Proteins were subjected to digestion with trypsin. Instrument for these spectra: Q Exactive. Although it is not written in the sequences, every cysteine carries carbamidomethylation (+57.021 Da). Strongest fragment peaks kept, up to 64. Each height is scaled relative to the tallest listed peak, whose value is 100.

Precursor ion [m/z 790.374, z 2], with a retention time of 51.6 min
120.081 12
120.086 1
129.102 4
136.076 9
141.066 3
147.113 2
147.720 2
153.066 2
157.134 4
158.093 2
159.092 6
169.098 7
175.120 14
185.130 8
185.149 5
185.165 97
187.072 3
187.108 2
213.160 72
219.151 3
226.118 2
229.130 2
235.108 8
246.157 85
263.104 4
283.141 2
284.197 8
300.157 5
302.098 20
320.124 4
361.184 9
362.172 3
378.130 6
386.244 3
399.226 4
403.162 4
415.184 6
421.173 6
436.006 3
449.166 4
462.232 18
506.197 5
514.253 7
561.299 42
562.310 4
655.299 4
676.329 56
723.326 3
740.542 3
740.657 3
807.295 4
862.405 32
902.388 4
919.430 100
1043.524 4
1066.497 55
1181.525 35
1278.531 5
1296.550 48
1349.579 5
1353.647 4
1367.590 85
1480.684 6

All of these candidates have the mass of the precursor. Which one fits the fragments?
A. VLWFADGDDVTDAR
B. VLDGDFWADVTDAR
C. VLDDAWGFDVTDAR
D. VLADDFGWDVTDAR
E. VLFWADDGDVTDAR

Answer: D
Tally of matched b and y ions: 10 for A, 9 for B, 11 for C, 17 for D and 9 for E.

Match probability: 0.99
What each peak is: y8 = 919.430; a2 = 185.165; y2 = 246.157; y12 = 1367.590; b2 = 213.160; y6 = 676.329; y9 = 1066.497; y11 = 1296.550; y5 = 561.299; y10 = 1181.525; y7 = 862.405; int(ADD) = 302.098; y4 = 462.232; y1 = 175.120; imm(F) = 120.081; y3 = 361.184; int(DF-CO) = 235.108; int(LA) = 185.130; b3 = 284.197; b5 = 514.253; int(LADD) = 415.184; y13 = 1480.684; imm(W) = 159.092; int(DDF) = 378.130; int(LAD) = 300.157; y12-H2O = 1349.579; y11-H2O = 1278.531; int(LA-CO) = 157.134; b4 = 399.226; int(ADDF) = 449.166; int(DF) = 263.104; int(DFG) = 320.124; int(AD) = 187.072; y1-NH3 = 158.093; y2-NH3 = 229.130